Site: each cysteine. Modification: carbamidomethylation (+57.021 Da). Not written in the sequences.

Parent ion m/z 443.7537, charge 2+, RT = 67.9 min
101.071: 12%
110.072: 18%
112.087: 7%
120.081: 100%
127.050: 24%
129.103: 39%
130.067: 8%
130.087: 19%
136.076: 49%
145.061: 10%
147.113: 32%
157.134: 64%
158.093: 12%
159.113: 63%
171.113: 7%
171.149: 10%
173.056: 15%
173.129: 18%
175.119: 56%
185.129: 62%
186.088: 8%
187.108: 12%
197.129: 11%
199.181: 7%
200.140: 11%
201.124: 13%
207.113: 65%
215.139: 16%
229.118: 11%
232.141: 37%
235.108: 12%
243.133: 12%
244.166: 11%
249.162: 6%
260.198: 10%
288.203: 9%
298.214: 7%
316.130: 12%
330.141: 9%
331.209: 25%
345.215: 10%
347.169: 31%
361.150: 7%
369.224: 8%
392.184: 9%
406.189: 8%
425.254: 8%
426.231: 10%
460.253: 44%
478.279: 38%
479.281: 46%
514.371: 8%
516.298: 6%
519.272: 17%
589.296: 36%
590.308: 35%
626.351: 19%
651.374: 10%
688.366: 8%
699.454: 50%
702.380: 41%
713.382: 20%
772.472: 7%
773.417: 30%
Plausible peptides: {"LALEIN[Deamidated]GR": 0.99}
Mods: deamidation on N6
Chemical formula: C38H67N11O13
Calculated monoisotopic mass: 885.4920 Da
Precursor error: +1.0 ppm
Matched intensity: 30%
Cleavages seen: 7 of 7
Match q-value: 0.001
Order not shown by the fragments: none
Annotation: 112.087 is imm(R-NH3); 157.134 is a2; 158.093 is y1-NH3; 175.119 is y1; 185.129 is b2; 232.141 is y2; 298.214 is b3; 330.141 is y3-NH3; 347.169 is y3; 460.253 is y4; 589.296 is y5; 702.380 is y6; 773.417 is y7

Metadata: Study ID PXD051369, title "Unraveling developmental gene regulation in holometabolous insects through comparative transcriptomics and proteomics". The sample analysed here came from Bombyx mori. Conditions of this sample: material: whole animal; time: pupa, day 3 post-pupation; stage: pupa. The peptides come from proteins digested with trypsin. These are HCD spectra acquired on Orbitrap Exploris 480.